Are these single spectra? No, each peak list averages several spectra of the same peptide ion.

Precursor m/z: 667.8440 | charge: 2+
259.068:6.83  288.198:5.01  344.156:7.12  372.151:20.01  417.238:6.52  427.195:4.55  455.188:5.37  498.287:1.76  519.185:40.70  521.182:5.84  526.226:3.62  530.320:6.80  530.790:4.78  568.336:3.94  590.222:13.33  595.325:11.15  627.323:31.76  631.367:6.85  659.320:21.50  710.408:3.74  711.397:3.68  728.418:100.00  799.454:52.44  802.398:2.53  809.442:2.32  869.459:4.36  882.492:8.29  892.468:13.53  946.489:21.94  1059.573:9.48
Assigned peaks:
  259.068 b2-NH3+
  288.198 y2+
  372.151 b3-NH3+
  417.238 y3+
  519.185 b4-NH3+
  530.320 y4+
  590.222 b5-NH3+
  631.367 y5+
  659.320 precursor-NH3++
  710.408 y6-H2O+
  711.397 y6-NH3+
  728.418 y6+
  799.454 y7+
  882.492 y8-CH4SO+
  946.489 y8+
  1059.573 y9+
Peptide call: QM(+15.99)IM(+15.99)APTLELR (prob. 99%)
Mods: oxidation on M2 and oxidation on M4; Calculated monoisotopic mass: 1333.6734 Da; Explained intensity: 76%; Bond coverage: 8 of 10; Order not shown by the fragments: Q1-M2, L10-R11

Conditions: Biological source: Zea mays. Note that fragmentation was by CID.